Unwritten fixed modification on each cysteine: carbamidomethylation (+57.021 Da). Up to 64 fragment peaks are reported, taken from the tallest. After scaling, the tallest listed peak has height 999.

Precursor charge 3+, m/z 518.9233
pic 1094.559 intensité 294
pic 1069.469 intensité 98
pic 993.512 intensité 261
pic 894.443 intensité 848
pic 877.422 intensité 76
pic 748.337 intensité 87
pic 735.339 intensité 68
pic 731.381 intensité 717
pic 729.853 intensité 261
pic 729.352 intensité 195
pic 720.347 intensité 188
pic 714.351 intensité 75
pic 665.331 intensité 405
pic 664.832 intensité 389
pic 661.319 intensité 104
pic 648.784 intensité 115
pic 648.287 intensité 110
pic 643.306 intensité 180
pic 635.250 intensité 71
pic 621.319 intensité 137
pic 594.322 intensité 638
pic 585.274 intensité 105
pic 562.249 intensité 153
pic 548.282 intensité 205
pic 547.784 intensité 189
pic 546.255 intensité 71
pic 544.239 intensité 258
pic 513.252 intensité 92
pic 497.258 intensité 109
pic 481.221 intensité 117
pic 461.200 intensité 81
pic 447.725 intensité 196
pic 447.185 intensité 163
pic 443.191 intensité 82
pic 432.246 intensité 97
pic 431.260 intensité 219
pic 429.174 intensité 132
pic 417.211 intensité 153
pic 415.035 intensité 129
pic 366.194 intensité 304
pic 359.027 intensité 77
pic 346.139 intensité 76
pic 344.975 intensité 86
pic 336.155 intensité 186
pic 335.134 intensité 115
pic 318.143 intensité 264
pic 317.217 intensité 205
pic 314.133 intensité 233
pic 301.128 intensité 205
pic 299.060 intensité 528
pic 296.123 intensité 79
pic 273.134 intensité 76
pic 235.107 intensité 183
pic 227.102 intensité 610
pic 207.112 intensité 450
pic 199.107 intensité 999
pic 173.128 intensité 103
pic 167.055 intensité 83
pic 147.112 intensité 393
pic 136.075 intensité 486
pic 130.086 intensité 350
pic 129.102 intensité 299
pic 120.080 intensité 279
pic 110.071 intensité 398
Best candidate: PESFTVYHYNGLK (99%)
Modified residues: none | Elemental formula: C73H103N17O21 | Theoretical neutral mass: 1553.7514 Da | Intensity explained: 86% | Cleavages seen: 12 of 12 | From protein: Ubiquitin carboxyl-terminal hydrolase MINDY-3 (MINDY3, Q9H8M7) | Observed mass: 1553.748 Da
Identified fragments: 147.112: y1+ | 317.217: y3+ | 431.260: y4+ | 594.322: y5+ | 731.381: y6+ | 366.194: y6++ | 894.443: y7+ | 447.725: y7++ | 993.512: y8+ | 497.258: y8++ | 1094.559: y9+ | 547.784: y9++ | 621.319: y10++ | 664.832: y11++ | 729.352: y12++ | 227.102: b2+ | 314.133: b3+ | 461.200: b4+ | 562.249: b5+ | 661.319: b6+ | 481.221: b8++ | 648.287: b11++ | 129.102: y1-H2O+ | 130.086: y1-NH3+ | 714.351: y6-NH3+ | 877.422: y7-NH3+ | 720.347: y12-H2O++ | 296.123: b3-H2O+ | 443.191: b4-H2O+ | 544.239: b5-H2O+ | 643.306: b6-H2O+ | 199.107: a2+ | 513.252: prec-NH3+++ | 207.112: int(SF-CO) | 235.107: int(SF) | 273.134: int(YH-CO) | 301.128: int(YH) | 318.143: int(SFT-H2O) | 335.134: int(YNG) | 336.155: int(SFT) | 110.071: Imm-H | 120.080: Imm-F | 136.075: Imm-Y | 548.282: y9++ M+1 | 648.784: b11++ M+1 | 665.331: y11++ M+1 | 729.853: y12++ M+1

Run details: The sample was obtained from Homo sapiens. Precursors were fragmented using HCD.